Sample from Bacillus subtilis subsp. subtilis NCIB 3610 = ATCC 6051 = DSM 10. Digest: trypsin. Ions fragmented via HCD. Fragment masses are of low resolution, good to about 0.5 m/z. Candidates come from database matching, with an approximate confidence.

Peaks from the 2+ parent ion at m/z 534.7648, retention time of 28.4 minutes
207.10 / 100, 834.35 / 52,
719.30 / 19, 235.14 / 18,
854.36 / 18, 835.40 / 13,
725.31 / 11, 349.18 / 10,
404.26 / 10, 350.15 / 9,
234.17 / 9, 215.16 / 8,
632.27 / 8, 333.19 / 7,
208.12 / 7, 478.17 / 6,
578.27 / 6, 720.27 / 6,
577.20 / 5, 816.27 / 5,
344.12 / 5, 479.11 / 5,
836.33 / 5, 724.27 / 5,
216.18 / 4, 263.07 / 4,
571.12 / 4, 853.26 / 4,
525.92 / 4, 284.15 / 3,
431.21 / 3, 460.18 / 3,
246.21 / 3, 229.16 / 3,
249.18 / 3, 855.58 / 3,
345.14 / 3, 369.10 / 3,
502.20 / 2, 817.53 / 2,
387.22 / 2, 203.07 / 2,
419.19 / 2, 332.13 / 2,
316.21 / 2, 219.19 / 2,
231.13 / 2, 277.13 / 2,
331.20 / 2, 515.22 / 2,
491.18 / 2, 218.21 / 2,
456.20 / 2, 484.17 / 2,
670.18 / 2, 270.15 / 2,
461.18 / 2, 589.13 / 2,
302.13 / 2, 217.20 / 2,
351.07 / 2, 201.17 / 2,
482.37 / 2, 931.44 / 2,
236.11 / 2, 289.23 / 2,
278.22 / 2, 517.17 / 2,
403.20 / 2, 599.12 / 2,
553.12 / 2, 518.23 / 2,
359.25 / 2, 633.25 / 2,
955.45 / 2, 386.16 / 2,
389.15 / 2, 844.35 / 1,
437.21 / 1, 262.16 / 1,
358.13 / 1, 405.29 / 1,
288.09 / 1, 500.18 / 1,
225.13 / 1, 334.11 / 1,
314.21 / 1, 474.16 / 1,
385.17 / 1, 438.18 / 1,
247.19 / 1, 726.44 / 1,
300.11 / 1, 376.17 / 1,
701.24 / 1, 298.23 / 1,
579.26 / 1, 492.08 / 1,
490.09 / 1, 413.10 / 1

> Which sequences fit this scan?
SFDSVEASVK
Probability: 98%
Runners-up: none in contention

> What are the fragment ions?
207.10 → a2
229.16 → y2-NH3
235.14 → b2
246.21 → y2
316.21 → y3-NH3
332.13 → b3-H2O
333.19 → y3
350.15 → b3
351.07 → b3 isotope
387.22 → y4-NH3
404.26 → y4
405.29 → y4 isotope
419.19 → b4-H2O
515.22 → y5-H2O
632.27 → y6
633.25 → y6 isotope
719.30 → y7
720.27 → y7 isotope
834.35 → y8
835.40 → y8 isotope